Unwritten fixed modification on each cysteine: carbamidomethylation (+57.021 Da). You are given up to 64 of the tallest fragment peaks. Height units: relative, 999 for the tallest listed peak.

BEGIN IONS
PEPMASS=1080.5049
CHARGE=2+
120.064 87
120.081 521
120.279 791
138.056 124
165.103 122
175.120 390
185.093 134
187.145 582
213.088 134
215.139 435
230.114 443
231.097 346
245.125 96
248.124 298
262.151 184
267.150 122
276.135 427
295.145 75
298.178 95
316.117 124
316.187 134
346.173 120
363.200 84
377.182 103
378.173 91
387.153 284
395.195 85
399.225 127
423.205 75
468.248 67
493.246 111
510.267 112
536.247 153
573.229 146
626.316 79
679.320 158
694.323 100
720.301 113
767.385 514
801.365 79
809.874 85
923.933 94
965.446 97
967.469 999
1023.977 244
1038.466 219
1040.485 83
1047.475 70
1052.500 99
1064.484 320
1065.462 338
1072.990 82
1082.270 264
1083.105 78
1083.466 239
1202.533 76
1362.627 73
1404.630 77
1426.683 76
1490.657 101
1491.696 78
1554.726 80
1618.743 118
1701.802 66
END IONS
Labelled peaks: 120.06 (y1 +T), 248.12 (y2 +Q), 395.20 (y3 +F), 215.14 (b2 +TL), 316.19 (b3 +T), 1362.63 (b13), 1618.74 (b15 +QQ), 809.87 (b15++), 230.11 (y2-H2O), 231.10 (y2-NH3), 377.18 (y3-H2O), 298.18 (b3-H2O), 399.23 (b4-H2O), 1426.68 (b14-CH4SO), 801.37 (b15-NH3++), 1701.80 (b16-CH4SO), 187.15 (a2), 423.21 (internal QFF), 120.08 (immonium F)
Likeliest peptide: TLTTSGTLSTHM[Oxidation]DQQFFQT, 90%
Mods: oxidation on M12
Molecular formula: C92H142N24O34S
Calculated mass: 2158.9841 Da
Mass error: +5.2 ppm
Cleavages seen: 7 of 18
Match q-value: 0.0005
Protein match: Integrin beta-4 (ITGB4, P16144)
Position in protein: 1804-1822
Precursor neutral mass: 2158.995 Da
Residues the ladder does not order: T1-L2, T4-D13

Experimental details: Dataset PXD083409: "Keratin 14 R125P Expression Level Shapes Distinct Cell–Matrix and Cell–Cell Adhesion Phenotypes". Sample source (organism): Homo sapiens. Recorded for this sample: material: integrin adhesion complexes from keratinocytes; time: 72 h culture; extract: DTBP-crosslinked integrin adhesion complex isolation, in-gel trypsin digestion. Enzyme used for proteolysis: trypsin. Acquired on Q Exactive HF.